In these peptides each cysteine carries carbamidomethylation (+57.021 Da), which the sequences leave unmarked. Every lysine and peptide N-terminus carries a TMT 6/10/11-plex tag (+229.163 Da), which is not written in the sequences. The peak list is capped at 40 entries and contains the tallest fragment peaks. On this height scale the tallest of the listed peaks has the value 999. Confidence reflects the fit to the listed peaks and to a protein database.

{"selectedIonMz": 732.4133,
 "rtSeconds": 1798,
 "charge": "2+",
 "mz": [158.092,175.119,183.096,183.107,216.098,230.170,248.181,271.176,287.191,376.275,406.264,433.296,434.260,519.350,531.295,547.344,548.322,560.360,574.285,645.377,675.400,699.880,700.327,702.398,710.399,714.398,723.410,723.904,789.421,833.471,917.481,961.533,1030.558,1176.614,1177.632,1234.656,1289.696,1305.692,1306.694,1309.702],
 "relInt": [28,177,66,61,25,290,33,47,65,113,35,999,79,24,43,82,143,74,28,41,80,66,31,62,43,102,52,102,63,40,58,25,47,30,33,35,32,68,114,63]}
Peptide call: GFLQGTQSQLR, 0.99
Modifications: only the fixed ones | Elemental formula: C61[13C]4H107N18[15N]O19 | Error: +1.7 ppm | Share of listed intensity explained: 39% | Cleavages seen: 8 of 10 | Protein: Peptidoglycan glycosyltransferase RodA (rodA, A0A6P1ZKV5) | Location: 245-255 | Measured neutral mass: 1462.812 Da
Ions assigned: 158.092 is y1-NH3 | 175.119 is y1 | 230.170 is whole tag | 271.176 is y2-NH3 | 287.191 is b1 | 406.264 is a2 | 434.260 is b2 | 519.350 is a3 | 547.344 is b3 | 675.400 is b4 | 723.410 is parent-H2O^2 | 723.904 is parent-NH3^2 | 789.421 is y7 | 833.471 is b6 | 917.481 is y8 | 961.533 is b7 | 1030.558 is y9 | 1176.614 is b9 | 1177.632 is y10 | 1289.696 is b10

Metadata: The analysed material came from Oceanidesulfovibrio marinus. Sample conditions: run type: fraction series; strain: CS1; material: cells. The proteins underwent trypsin digestion. Mass spectrometer: Q Exactive Plus. Fragmentation method: HCD.